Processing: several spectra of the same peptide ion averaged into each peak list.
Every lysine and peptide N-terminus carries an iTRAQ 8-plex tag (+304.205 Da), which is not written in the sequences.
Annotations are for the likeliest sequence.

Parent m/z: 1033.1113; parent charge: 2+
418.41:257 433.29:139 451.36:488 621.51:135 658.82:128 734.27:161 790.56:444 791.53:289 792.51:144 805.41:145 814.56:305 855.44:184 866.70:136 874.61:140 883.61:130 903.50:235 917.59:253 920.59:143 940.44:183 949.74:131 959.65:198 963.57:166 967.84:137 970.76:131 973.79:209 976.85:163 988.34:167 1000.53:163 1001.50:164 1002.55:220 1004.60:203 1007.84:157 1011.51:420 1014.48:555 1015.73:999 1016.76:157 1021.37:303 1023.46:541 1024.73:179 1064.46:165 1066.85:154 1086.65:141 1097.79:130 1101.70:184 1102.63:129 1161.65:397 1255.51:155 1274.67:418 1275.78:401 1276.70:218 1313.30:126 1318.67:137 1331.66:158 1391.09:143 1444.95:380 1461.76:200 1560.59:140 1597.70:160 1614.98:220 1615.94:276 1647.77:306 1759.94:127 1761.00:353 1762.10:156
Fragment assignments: 418.41 (b1), 433.29 (y1-H2O), 451.36 (y1), 621.51 (y3), 790.56 (b4), 903.50 (b5), 1004.60 (a6), 1014.48 (b6-H2O), 1161.65 (b7), 1274.67 (b8), 1275.78 (y9), 1276.70 (y9 isotope), 1331.66 (b9), 1444.95 (b10), 1461.76 (y11), 1614.98 (b12), 1615.94 (b12 isotope), 1647.77 (y12)
Interpretation: LWADLEEIGLAVK
Assignment confidence: 99%
Runners-up: none found
PTMs: only the fixed ones
Monoisotopic mass: 2064.2081 Da
Backbone bonds with an ion: 9 of 12
Organism: Arabidopsis thaliana

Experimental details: Species sampled: Arabidopsis thaliana. The method of fragmentation was CID. MS2 resolution: low (0.5 m/z tolerance).